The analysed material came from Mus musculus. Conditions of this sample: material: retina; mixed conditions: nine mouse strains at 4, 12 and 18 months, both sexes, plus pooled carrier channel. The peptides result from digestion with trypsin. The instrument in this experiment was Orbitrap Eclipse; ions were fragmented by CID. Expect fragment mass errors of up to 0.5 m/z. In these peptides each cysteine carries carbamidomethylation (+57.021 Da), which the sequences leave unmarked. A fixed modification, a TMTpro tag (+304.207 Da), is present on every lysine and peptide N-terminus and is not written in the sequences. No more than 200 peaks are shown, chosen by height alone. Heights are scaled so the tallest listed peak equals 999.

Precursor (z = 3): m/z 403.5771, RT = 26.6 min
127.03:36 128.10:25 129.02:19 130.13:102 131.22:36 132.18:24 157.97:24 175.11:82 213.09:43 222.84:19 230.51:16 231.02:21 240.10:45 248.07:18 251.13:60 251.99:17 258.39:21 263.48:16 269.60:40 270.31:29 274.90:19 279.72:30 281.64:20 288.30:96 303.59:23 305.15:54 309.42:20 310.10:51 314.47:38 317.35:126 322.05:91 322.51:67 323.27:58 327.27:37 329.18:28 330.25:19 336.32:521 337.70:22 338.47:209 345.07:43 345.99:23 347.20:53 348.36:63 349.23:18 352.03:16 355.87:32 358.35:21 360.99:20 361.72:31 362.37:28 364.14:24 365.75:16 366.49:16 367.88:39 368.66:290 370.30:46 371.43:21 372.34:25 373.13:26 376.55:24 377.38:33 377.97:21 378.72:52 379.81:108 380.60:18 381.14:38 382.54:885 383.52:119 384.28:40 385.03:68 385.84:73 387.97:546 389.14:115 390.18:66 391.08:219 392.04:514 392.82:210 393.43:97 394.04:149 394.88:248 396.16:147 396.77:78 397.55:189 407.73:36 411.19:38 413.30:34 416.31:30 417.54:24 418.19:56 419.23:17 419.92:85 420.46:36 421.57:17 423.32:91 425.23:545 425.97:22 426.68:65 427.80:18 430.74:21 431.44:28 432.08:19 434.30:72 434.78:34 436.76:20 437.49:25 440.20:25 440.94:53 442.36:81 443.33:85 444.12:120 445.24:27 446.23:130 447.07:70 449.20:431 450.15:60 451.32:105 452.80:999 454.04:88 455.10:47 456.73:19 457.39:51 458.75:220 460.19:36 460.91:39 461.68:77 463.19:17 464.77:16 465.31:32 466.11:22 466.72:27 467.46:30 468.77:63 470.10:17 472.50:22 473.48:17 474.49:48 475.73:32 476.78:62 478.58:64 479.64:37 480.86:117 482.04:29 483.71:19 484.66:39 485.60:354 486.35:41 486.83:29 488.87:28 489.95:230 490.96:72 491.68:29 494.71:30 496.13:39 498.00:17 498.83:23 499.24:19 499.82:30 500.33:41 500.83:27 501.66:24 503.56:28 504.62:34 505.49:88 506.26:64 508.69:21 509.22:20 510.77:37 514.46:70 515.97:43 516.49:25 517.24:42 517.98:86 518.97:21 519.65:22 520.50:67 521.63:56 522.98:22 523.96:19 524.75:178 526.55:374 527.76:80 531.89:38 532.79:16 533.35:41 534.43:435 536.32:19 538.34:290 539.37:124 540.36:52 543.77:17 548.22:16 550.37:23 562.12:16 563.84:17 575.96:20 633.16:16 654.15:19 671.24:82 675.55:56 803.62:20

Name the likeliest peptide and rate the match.
TQHLHLR (highly likely)

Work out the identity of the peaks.
175.11 (y1), 288.30 (y2), 336.32 (b3^2), 338.47 (y5^2), 425.23 (y3), 517.98 (b6^2), 534.43 (b2), 538.34 (y4), 539.37 (y4+i), 671.24 (b3)

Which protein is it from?
Leukotriene A-4 hydrolase (Lta4h, P24527), residues 19 to 25.

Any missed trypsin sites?
It has none.

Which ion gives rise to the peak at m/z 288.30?
m/z 288.30 is labelled y2, which refers to the last 2 residues (LR), charge 1+.

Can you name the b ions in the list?
b2, b3 and b6.